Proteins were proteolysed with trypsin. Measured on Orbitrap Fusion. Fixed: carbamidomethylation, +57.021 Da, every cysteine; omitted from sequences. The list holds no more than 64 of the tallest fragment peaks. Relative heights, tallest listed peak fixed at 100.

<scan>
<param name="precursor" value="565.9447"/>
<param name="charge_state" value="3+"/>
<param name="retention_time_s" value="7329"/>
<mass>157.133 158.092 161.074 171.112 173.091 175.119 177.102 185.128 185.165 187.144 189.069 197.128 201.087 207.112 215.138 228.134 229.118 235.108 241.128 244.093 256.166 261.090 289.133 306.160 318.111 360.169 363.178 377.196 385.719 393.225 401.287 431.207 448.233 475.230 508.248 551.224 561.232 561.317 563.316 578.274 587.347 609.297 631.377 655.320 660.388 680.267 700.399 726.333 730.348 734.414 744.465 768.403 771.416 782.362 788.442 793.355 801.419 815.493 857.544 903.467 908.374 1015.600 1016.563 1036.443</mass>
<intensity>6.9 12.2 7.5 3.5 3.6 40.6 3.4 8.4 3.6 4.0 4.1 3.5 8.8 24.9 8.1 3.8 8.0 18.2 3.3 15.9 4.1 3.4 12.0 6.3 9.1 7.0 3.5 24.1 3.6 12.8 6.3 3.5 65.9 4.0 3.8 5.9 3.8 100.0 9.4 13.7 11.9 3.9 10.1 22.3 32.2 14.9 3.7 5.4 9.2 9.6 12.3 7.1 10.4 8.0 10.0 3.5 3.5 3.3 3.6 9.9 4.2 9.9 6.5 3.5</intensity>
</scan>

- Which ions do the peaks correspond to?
  int(IA-CO) (157.133); y1-NH3 (158.092); int(GM-CO) (161.074); y1 (175.119); int(IA) (185.128); int(GM) (189.069); a2 (207.112); int(QV) (228.134); int(LD) (229.118); b2 (235.108); int(DQ) (244.093); int(IAA) (256.166); int(ME) (261.090); y2-NH3 (289.133); y2 (306.160); int(GME) (318.111); y3-NH3 (360.169); y3 (377.196); y4-NH3 (431.207); y4 (448.233); b6 (551.224); y5 (561.317); y6 (660.388); b7 (680.267); y7-NH3 (771.416); y7 (788.442); b8 (793.355); y8 (903.467); b9 (908.374); y9 (1016.563); b10 (1036.443)

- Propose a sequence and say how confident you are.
  YAAGGMELDQVIAAMR
Confidence: 99%
Other candidates: none close

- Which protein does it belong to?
  PAN domain protein (SPO0133, Q5LWT4, Ruegeria pomeroyi), residues 139 to 154.

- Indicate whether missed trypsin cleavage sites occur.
  Missed sites: 0.

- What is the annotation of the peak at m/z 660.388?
  At m/z 660.388 the ion is y6, which denotes the last 6 residues (VIAAMR), charge 1+.

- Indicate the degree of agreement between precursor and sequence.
  The expected m/z is 565.9446, making the error +0.2 ppm.